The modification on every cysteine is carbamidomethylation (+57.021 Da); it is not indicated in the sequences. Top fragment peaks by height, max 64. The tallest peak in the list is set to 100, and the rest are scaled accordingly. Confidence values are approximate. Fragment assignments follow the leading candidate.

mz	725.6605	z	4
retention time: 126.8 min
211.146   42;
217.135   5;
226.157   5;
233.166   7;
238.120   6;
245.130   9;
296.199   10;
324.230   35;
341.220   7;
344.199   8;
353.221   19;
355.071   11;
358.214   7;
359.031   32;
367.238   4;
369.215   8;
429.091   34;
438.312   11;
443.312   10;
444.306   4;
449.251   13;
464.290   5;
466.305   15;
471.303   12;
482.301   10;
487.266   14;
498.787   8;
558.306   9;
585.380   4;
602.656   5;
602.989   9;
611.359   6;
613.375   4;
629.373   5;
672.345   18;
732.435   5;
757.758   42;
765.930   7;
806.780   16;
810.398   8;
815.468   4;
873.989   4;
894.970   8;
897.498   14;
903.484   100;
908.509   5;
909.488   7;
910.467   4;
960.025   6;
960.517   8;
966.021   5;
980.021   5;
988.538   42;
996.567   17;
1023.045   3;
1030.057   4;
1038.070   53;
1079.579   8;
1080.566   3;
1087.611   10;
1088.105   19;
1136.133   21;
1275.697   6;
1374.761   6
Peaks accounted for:
| m/z | ion |
|---|---|
| 211.146 | int. PL |
| 217.135 | int. FP-CO |
| 226.157 | int. PK |
| 238.120 | b3-H2O |
| 245.130 | int. FP |
| 296.199 | int. PVV |
| 324.230 | int. PLL |
| 341.220 | a4 |
| 344.199 | int. FPV |
| 353.221 | int. PVVG |
| 358.214 | int. LFP |
| 367.238 | int. VGIP |
| 369.215 | b4 |
| 449.251 | y8++ |
| 464.290 | b5-H2O |
| 466.305 | int. PVVGI |
| 471.303 | int. PLLF |
| 482.301 | b5 |
| 487.266 | y4 |
| 498.787 | y9++ |
| 558.306 | y5 |
| 602.656 | y15+++ |
| 602.989 | y15+++ M+1 |
| 611.359 | b6-H2O |
| 629.373 | b6 |
| 672.345 | y6 |
| 757.758 | y20+++ |
| 806.780 | y21+++ |
| 810.398 | int. PFFRFD |
| 894.970 | y15-NH3++ |
| 897.498 | y8 |
| 903.484 | y15++ |
| 960.025 | y16++ |
| 980.021 | y17-NH3++ |
| 988.538 | y17++ |
| 996.567 | y9 |
| 1038.070 | y18++ |
| 1087.611 | y19++ |
| 1088.105 | y19++ M+1 |
| 1136.133 | y20++ |
Candidate peptides:
1. ASPLLFPVVGIPFFRFDVPKNAPTNR: 0.99
PTMs: none
Molecular formula: C139H211N35O33
Calculated mass: 2898.5909 Da
Bond coverage: 13 of 25
Measured neutral mass: 2898.613 Da

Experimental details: The study's record names Ixodes scapularis and Oryctolagus cuniculus. Proteolysis: trypsin. Instrument for these spectra: Q Exactive HF.